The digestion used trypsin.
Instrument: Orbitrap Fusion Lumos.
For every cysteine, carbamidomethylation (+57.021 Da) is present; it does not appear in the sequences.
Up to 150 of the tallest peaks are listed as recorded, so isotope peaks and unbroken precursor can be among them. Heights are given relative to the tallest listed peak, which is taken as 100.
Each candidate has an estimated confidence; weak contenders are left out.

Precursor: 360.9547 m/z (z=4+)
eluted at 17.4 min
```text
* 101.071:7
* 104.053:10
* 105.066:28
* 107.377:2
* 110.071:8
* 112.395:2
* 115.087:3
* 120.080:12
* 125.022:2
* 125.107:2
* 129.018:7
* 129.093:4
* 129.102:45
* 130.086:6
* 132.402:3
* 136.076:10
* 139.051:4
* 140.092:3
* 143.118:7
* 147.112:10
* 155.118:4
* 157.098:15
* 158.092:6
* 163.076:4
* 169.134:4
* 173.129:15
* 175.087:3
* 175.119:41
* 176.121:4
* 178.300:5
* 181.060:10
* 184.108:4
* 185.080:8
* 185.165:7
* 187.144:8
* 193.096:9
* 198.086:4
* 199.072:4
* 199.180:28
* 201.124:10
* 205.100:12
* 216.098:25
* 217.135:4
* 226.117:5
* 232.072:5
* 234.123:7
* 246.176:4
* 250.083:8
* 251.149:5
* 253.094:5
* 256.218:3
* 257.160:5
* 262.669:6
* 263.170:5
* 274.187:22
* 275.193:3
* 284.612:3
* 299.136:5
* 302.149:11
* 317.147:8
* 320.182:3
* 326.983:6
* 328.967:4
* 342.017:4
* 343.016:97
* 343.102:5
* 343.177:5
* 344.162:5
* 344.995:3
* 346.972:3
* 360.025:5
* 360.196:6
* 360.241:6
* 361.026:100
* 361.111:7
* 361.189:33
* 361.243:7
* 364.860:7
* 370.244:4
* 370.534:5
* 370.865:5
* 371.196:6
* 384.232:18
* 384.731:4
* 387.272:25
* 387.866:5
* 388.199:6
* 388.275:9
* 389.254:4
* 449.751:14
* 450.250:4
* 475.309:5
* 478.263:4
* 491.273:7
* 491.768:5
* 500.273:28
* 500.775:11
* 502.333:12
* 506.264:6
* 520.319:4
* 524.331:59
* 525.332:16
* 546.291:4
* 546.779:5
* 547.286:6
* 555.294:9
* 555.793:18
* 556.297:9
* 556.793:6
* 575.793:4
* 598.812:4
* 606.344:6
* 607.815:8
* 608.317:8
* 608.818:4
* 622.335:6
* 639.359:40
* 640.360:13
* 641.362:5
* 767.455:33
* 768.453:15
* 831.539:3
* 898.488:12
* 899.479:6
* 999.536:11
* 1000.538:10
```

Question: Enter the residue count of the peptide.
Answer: 12 residues.

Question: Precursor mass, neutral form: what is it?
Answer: A neutral mass of 1439.790 Da follows from (m/z − 1.00728) × 4.

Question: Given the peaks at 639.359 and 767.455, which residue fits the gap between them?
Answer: For a gap of 128.096, the match is lysine (K), with residue mass 128.095.

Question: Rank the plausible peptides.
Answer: LLSQTMKDHLVR [99%]

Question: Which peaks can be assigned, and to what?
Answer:
524.331  y(4)
175.119  y(1)
639.359  y(5)
767.455  y(6)
361.189  internal-TMK
199.180  a(2)
500.273  y(8)++
216.098  internal-SQ
387.272  y(3)
274.187  y(2)
555.793  y(9)-NH3++
384.232  y(6)++
525.332  y(4) M+1
768.453  y(6) M+1
173.129  internal-LS-CO
449.751  y(7)++
640.360  y(5) M+1
898.488  y(7)
999.536  y(8)
500.775  y(8)++ M+1
1000.538  y(8) M+1
201.124  internal-LS
104.053  immonium M
556.297  y(9)-NH3++ M+1
388.275  y(3) M+1
555.294  y(9)-H2O++
110.071  immonium H
607.815  y(10)++
608.317  y(10)++ M+1
317.147  internal-SQT
101.071  immonium Q
491.273  y(8)-H2O++
262.669  y(4)++
158.092  y(1)-NH3
622.335  y(5)-NH3
251.149  internal-HL
253.094  internal-DH
299.136  internal-SQT-H2O
641.362  y(5) M+2
343.177  internal-TMK-H2O
257.160  y(2)-NH3
384.731  y(6)++ M+1
598.812  y(10)-H2O++
450.250  y(7)++ M+1
176.121  y(1) M+1
608.818  y(10)++ M+2
198.086  internal-SQ-H2O
370.244  y(3)-NH3
275.193  y(2) M+1
320.182  y(5)++